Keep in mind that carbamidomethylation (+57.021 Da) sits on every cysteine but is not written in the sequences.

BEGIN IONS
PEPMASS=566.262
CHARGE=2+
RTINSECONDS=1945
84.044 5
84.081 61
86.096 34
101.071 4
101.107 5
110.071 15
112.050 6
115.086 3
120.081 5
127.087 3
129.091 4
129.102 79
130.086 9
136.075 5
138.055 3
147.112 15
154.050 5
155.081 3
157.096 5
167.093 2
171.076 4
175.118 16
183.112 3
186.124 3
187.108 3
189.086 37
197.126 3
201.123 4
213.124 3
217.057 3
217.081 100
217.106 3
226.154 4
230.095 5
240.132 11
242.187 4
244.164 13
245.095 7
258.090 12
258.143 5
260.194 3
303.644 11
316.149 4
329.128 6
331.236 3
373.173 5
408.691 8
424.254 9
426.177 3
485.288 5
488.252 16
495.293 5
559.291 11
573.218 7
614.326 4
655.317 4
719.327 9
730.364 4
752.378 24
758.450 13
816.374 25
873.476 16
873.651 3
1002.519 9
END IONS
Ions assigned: 147.11 y1 +K; 244.16 y2 +P; 488.25 y4 +PM[Oxidation]; 559.29 y5 +A; 719.33 y6 +C; 816.37 y7 +P; 408.69 y7^2+; 217.08 b2 +SE; 316.15 b3 +V; 129.10 y1-18; 130.09 y1-17; 226.15 y2-18; 424.25 y4-64; 495.29 y5-64; 655.32 y6-64; 752.38 y7-64; 189.09 a2; 329.13 PCA internal; 426.18 PCAP internal; 573.22 PCAPM[Oxidation] internal; 84.04 imm. E-18; 84.08 imm. K-17; 101.11 imm. K
Interpretation: SEVPCAPM[Oxidation]PK, 99%
PTMs: oxidation on M8
Elemental formula: C47H78N12O16S2
Calculated monoisotopic mass: 1130.5100 Da
Share of listed intensity explained: 64%
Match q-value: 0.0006
Protein: Ribonucleases P/MRP protein subunit POP1 (POP1, Q99575)
Protein positions: 741-750
Residues the ladder does not order: S1-E2, P7-M8

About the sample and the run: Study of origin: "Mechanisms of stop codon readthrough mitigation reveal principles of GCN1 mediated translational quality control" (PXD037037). Species listed for the study: Caenorhabditis elegans and Homo sapiens. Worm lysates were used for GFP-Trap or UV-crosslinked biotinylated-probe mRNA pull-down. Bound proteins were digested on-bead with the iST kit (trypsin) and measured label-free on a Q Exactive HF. Cleaved with trypsin. The peptide ions were fragmented by HCD; the mass spectrometer was Q Exactive HF.